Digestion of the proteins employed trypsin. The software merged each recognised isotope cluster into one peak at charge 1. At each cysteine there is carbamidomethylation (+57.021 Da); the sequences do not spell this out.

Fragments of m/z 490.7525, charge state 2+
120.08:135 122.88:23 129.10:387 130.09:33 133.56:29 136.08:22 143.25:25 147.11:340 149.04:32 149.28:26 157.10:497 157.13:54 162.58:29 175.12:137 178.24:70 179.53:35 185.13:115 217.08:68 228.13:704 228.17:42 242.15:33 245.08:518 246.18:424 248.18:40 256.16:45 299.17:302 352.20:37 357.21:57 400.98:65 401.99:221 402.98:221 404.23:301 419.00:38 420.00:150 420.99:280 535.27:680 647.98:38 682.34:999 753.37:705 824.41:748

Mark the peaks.
175.12 = y(1), 404.23 = y(4), 535.27 = y(5), 682.34 = y(6), 753.37 = y(7), 824.41 = y(8), 157.10 = b(1), 228.13 = b(2), 299.17 = b(3), 129.10 = a(1), 120.08 = imm F

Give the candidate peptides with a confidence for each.
(+43.01)-LAAFMSAAR
Probability: 85%